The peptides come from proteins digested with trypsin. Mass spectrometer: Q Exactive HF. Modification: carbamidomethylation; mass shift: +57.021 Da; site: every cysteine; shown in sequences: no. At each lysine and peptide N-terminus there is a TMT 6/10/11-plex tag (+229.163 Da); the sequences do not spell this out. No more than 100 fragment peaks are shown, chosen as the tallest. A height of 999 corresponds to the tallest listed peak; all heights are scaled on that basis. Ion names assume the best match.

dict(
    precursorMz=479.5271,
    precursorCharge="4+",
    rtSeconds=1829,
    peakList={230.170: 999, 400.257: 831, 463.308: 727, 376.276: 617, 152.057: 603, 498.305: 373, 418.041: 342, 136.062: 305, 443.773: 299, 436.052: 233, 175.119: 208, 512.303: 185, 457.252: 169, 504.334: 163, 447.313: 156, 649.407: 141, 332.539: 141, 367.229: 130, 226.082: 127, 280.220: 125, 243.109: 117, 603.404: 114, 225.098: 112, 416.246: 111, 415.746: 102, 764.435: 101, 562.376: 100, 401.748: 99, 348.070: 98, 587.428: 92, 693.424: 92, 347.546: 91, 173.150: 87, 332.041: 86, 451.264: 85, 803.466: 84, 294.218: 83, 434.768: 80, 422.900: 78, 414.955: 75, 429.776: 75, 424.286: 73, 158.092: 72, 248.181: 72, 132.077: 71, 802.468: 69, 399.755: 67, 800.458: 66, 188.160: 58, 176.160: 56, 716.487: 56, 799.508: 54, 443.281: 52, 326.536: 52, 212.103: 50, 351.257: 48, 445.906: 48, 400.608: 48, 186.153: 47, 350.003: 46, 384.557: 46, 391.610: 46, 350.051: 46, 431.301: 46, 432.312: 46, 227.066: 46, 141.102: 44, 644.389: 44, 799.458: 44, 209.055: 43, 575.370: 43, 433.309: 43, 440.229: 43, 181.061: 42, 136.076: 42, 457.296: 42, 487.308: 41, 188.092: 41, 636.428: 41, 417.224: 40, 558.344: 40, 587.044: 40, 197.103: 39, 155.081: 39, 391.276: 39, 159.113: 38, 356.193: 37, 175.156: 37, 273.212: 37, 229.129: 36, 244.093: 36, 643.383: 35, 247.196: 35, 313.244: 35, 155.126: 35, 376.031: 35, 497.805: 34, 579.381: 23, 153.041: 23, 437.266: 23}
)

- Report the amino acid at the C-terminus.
  Lysine [K].

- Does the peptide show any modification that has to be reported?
  The answer is no.

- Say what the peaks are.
  230.170 [whole tag], 294.218 [b1++], 376.276 [y1], 384.557 [b6+++], 400.257 [b3++], 422.900 [b7+++], 434.768 [b4-H2O++], 443.773 [b4++], 463.308 [y2], 512.303 [b5++], 562.376 [y3], 587.428 [b1], 649.407 [y4], 764.435 [y5], 799.508 [b3]

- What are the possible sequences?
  {"KPDSHQDSVSK": "high"}